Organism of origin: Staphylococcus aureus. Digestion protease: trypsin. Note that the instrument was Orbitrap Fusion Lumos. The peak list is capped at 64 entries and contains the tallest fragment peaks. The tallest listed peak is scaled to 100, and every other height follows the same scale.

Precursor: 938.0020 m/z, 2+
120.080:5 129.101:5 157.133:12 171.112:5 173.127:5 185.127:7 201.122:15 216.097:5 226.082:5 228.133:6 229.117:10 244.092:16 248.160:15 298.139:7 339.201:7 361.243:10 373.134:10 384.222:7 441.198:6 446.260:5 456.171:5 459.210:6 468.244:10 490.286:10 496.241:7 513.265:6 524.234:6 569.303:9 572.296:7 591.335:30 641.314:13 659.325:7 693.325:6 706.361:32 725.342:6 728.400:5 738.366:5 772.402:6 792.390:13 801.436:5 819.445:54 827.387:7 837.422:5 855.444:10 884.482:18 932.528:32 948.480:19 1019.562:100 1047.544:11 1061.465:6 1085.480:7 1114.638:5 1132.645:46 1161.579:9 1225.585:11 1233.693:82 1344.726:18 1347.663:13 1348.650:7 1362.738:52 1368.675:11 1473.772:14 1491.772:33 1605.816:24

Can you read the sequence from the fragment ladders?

The precursor, m/z 938.0020 with charge state 2+, has neutral mass 1873.989 Da.

y series (read from the C-terminus; start 19.018, water plus a proton):
y2 248.160: +229.142 = a mass that would fit K + T
y3 361.243: +113.083 = L/I
y4 490.286: +129.043 = E
y5 591.335: +101.049 = T
y6 706.361: +115.026 = D
y7 819.445: +113.084 = L/I
y8 932.528: +113.083 = L/I
y9 1019.562: +87.034 = S
y10 1132.645: +113.083 = L/I
y11 1233.693: +101.048 = T
y12 1362.738: +129.045 = E
y13 1491.772: +129.034 = E
y14 1605.816: +114.044 = N
Intact peptide (MH+) less the final y ion: 269.18 = a mass that would fit L/I + R

The b series goes from the N-terminus, and its starting value is a proton (1.007):
b(n) 384.222: +383.215 = a gap that this step does not resolve
b(n) 513.265: +129.043 = E

Sequence with mass gaps: [269.18]NEETLSLLDTEL[229.142]. Each L may be isoleucine.

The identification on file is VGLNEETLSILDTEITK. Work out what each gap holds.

- VGL: calculated 269.174, observed 269.18
- TK: calculated 229.143, observed 229.142
Peptide mass: 1873.988 Da (calculated).

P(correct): 99%
Fragment matches: a2 = 129.101 | internal GL = 171.112 | internal LS-CO = 173.127 | internal LS = 201.122 | internal NE-CO = 216.097 | internal NE-H2O = 226.082 | internal LN = 228.133 | internal LD = 229.117 | internal NE = 244.092 | y2 = 248.160 | y3 = 361.243 | internal NEE = 373.134 | b4 = 384.222 | internal LDTE = 459.210 | y4 = 490.286 | b5-NH3 = 496.241 | b5 = 513.265 | y5 = 591.335 | y6 = 706.361 | b7-H2O = 725.342 | y7-H2O = 801.436 | y7 = 819.445 | y8 = 932.528 | y9 = 1019.562 | y10-H2O = 1114.638 | y10 = 1132.645 | y11 = 1233.693 | y12-H2O = 1344.726 | y12 = 1362.738 | b13-NH3 = 1368.675 | y13-H2O = 1473.772 | y13 = 1491.772 | y14 = 1605.816